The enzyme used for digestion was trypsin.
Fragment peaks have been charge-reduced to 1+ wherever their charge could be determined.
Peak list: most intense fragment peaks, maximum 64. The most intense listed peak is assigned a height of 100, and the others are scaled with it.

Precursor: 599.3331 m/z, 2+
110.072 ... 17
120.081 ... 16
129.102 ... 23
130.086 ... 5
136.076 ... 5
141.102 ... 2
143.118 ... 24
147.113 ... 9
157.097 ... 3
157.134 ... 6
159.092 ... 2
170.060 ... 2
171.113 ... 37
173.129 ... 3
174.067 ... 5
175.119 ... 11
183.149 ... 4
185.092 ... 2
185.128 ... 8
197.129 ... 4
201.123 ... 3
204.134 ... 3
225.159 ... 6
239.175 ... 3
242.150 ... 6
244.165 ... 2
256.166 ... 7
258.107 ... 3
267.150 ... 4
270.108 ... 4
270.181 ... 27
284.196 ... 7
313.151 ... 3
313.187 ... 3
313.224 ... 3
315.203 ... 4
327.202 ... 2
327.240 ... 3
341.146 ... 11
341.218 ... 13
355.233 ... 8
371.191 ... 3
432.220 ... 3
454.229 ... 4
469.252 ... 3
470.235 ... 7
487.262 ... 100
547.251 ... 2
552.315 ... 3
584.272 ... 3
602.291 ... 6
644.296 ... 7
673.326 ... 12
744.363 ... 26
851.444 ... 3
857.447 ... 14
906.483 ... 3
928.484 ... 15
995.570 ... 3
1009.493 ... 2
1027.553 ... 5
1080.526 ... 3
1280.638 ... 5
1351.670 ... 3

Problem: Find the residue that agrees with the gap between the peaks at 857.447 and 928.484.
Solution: The separation is 71.037, consistent with alanine (A) at residue mass 71.037.

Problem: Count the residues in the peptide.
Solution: Its length is 13 residues.

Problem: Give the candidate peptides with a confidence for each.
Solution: AVVALAADPSGAR
Reliability: 99%

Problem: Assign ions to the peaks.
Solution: 143.118 (a2), 157.097 (int PS-CO), 157.134 (int AL-CO), 171.113 (b2), 175.119 (y1), 185.092 (int PS), 185.128 (int AL), 256.166 (int ALA), 258.107 (int AAD), 270.181 (b3), 284.196 (int VAL), 313.151 (int PSGA), 313.224 (a4), 327.202 (int ALAA), 341.218 (b4), 355.233 (int VALA), 371.191 (int LAAD), 469.252 (y5-H2O), 470.235 (y5-NH3), 487.262 (y5), 602.291 (y6), 673.326 (y7), 744.363 (y8), 857.447 (y9), 928.484 (y10), 1027.553 (y11)